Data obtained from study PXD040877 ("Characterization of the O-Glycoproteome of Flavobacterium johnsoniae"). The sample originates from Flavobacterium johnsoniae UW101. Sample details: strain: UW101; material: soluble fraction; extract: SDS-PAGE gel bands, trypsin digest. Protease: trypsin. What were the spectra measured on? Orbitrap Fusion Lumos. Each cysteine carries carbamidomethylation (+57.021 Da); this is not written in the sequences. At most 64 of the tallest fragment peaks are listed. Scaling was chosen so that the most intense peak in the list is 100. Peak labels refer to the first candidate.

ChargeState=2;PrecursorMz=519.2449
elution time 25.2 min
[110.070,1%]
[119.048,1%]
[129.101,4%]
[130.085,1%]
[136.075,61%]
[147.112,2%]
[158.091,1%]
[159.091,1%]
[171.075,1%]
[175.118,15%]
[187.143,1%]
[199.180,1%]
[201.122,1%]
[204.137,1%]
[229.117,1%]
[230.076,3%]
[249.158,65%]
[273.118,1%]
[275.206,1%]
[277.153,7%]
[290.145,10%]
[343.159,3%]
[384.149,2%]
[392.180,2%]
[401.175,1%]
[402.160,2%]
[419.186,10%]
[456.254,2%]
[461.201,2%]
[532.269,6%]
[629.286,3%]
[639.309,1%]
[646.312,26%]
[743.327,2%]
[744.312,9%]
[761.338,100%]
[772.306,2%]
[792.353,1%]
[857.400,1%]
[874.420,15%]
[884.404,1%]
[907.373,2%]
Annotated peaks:
136.08,immonium Y
158.09,y(1)-17
175.12,y(1)
201.12,int. ID-28
229.12,int. ID
230.08,int. DN
249.16,a(2)
273.12,y(2)-17
277.15,b(2)
290.15,y(2)
343.16,int. IDN
392.18,b(3)
401.18,y(3)-18
402.16,y(3)-17
419.19,y(3)
532.27,y(4)
629.29,y(5)-17
646.31,y(5)
743.33,y(6)-18
744.31,y(6)-17
761.34,y(6)
857.40,y(7)-17
874.42,y(7)
Call: YIDNIEDR, near certain
Modified residues: none; Monoisotopic mass: 1036.4825 Da; Share of listed intensity explained: 92%; Backbone bonds with an ion: 7 of 7; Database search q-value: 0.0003